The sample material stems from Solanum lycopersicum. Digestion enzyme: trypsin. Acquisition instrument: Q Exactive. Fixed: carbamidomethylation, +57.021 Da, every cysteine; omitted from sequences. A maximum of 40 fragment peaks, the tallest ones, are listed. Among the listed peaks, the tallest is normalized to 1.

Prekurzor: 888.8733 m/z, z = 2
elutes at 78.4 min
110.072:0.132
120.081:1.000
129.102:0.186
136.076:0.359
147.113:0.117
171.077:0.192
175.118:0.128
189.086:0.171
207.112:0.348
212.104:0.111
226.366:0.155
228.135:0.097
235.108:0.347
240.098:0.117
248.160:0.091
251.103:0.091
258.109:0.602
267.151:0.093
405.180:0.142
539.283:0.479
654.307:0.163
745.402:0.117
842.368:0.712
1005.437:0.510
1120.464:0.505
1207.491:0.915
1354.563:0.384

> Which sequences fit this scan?
STSFFSDYGMDSGFTK (confident, 99%)

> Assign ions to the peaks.
120.08 -> F immonium | 129.10 -> y1-H2O | 136.08 -> Y immonium | 147.11 -> y1 | 171.08 -> b2-H2O | 189.09 -> b2 | 207.11 -> internal SF-CO | 235.11 -> internal SF | 248.16 -> y2 | 258.11 -> b3-H2O | 405.18 -> b4-H2O | 539.28 -> y5 | 654.31 -> y6 | 842.37 -> y8 | 1005.44 -> y9 | 1120.46 -> y10 | 1207.49 -> y11 | 1354.56 -> y12

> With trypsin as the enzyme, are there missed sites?
There are none.

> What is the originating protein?
Arf-GAP domain-containing protein (LOC101244022, A0A3Q7HRB7), residues 278 to 293.